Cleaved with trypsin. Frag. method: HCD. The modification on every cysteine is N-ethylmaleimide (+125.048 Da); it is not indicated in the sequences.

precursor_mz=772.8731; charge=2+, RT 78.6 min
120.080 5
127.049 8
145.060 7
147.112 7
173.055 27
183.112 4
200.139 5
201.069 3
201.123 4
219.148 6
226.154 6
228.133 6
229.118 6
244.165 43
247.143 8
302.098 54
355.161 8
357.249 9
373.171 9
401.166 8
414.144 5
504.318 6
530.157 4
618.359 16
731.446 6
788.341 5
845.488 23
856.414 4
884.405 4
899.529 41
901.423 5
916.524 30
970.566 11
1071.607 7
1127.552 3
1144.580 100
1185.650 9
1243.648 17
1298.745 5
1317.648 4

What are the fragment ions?
y1 147.112, y2 244.165, y3 357.249, y4 504.318, y5 618.359, y6 731.446, y7 845.488, y8 916.524, y9 1144.580, y10 1243.648, b2 173.055, b3 302.098, b4 401.166, y2-H2O 226.154, y9-NH3 1127.552, a2 145.060, a4 373.171, internal NL-CO 200.139, internal EV-CO 201.123, internal NL 228.133, internal EV 229.118, internal CAN 414.144, imm F 120.080

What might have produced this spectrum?
GDEVCANLNFLPK (99%)
Another precursor seems to contribute: FVLNTAPLAIATTGR (2+), giving b2 247.143, y9 899.529, y10 970.566, y11 1071.607, y12 1185.650, y13 1298.745